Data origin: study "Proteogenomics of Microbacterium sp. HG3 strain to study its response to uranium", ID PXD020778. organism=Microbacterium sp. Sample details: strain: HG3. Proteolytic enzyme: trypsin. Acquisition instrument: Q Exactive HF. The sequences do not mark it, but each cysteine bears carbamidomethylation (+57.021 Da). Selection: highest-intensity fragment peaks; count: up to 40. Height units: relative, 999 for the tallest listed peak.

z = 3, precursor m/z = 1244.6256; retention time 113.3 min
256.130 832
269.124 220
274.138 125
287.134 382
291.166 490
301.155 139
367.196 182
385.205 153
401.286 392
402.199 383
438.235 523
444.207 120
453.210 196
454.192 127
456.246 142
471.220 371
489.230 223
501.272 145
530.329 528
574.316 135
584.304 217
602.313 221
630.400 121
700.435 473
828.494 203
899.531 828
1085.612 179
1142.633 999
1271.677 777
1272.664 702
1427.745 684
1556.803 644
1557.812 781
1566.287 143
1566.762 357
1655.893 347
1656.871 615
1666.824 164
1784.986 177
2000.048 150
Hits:
  TTAQSLTSNWNDLATESGAKVEGVEGWAQAVELLR | probable
PTMs: none
Precursor error: +3.0 ppm
Bonds covered: 14 of 34
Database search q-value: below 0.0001
Order not fixed by the main ion series: T1-A3, T7-K20, E22-V24, A30-V31, L33-R35
Peak assignments: 256.130: b3-H2O; 269.124: internal AQS-H2O; 274.138: b3; 287.134: internal AQS; 401.286: y3; 402.199: b4; 471.220: b5-H2O; 489.230: b5; 530.329: y4; 574.316: a6; 584.304: b6-H2O; 602.313: b6; 700.435: y6; 828.494: y7; 899.531: y8; 1085.612: y9; 1142.633: y10; 1271.677: y11; 1556.803: y14; 1557.812: y14 isotope; 1655.893: y15